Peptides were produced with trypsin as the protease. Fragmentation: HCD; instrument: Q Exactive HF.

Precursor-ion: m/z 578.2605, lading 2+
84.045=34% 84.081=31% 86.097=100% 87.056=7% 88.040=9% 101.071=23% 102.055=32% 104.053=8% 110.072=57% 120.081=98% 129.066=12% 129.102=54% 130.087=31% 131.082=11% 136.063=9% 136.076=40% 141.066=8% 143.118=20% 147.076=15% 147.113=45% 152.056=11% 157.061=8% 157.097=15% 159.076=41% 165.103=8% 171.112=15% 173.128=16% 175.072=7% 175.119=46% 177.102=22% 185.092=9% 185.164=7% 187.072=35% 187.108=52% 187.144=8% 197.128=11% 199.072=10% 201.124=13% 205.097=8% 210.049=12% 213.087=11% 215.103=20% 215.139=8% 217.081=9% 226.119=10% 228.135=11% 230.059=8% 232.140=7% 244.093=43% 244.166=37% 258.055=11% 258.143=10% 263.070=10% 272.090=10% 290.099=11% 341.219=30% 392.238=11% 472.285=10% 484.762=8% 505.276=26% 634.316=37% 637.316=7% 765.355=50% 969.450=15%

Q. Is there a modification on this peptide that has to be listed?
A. No, none to report.

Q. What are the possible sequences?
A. DAGFMESAATR 99%

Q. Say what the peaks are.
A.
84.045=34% [immonium E-H2O] 84.081=31% [unassigned] 86.097=100% [unassigned] 87.056=7% [unassigned] 88.040=9% [a1] 101.071=23% [unassigned] 102.055=32% [immonium E] 104.053=8% [immonium M] 110.072=57% [unassigned] 120.081=98% [immonium F] 129.066=12% [unassigned] 129.102=54% [unassigned] 130.087=31% [unassigned] 131.082=11% [unassigned] 136.063=9% [unassigned] 136.076=40% [unassigned] 141.066=8% [unassigned] 143.118=20% [unassigned] 147.076=15% [unassigned] 147.113=45% [unassigned] 152.056=11% [unassigned] 157.061=8% [unassigned] 157.097=15% [unassigned] 159.076=41% [a2] 165.103=8% [unassigned] 171.112=15% [unassigned] 173.128=16% [unassigned] 175.072=7% [unassigned] 175.119=46% [y1] 177.102=22% [unassigned] 185.092=9% [unassigned] 185.164=7% [unassigned] 187.072=35% [b2] 187.108=52% [unassigned] 187.144=8% [unassigned] 197.128=11% [unassigned] 199.072=10% [unassigned] 201.124=13% [unassigned] 205.097=8% [unassigned] 210.049=12% [unassigned] 213.087=11% [unassigned] 215.103=20% [unassigned] 215.139=8% [unassigned] 217.081=9% [unassigned] 226.119=10% [unassigned] 228.135=11% [unassigned] 230.059=8% [unassigned] 232.140=7% [unassigned] 244.093=43% [b3] 244.166=37% [unassigned] 258.055=11% [unassigned] 258.143=10% [unassigned] 263.070=10% [unassigned] 272.090=10% [unassigned] 290.099=11% [unassigned] 341.219=30% [unassigned] 392.238=11% [unassigned] 472.285=10% [unassigned] 484.762=8% [unassigned] 505.276=26% [y5] 634.316=37% [y6] 637.316=7% [unassigned] 765.355=50% [y7] 969.450=15% [y9]

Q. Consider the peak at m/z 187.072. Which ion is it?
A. Ion b2 is the peak at m/z 187.072: the first 2 residues (DA), charge 1+.

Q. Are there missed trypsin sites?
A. Missed sites: 0.